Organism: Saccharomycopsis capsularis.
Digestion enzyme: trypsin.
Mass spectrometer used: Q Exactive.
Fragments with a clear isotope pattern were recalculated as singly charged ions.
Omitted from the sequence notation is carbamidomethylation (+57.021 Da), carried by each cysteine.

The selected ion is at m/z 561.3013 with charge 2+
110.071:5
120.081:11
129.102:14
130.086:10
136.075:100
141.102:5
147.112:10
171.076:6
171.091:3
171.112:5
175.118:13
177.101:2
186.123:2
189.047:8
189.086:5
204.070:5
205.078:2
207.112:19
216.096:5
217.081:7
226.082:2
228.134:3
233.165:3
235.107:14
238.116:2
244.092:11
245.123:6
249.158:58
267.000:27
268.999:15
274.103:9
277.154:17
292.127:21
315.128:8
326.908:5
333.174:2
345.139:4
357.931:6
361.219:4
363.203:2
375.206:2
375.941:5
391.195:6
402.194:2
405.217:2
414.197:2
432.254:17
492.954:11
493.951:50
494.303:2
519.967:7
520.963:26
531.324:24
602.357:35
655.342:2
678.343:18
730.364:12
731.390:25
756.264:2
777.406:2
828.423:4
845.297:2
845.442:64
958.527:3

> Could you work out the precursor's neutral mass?
That works out to 1120.588 Da: (m/z − 1.00728) × 2.

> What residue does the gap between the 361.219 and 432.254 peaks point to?
Taking the difference yields 71.035, in agreement with alanine (A), residue mass 71.037.

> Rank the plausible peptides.
YLNEAVAVSR
Confidence: 99%

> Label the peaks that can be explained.
136.075 is immonium Y; 171.112 is int(AV); 175.118 is y1; 216.096 is int(NE-CO); 226.082 is int(NE-H2O); 228.134 is int(LN); 244.092 is int(NE); 245.123 is y2-NH3; 249.158 is a2; 277.154 is b2; 315.128 is int(NEA); 361.219 is y3; 363.203 is a3; 391.195 is b3; 414.197 is int(NEAV); 432.254 is y4; 531.324 is y5; 602.357 is y6; 731.390 is y7; 828.423 is y8-NH3; 845.442 is y8; 958.527 is y9

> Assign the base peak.
The peak at m/z 136.075 is the ion immonium Y, which here means the immonium ion of tyrosine.

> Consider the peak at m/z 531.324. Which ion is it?
m/z 531.324 is identified as y5, representing the last 5 residues (VAVSR), charge 1+.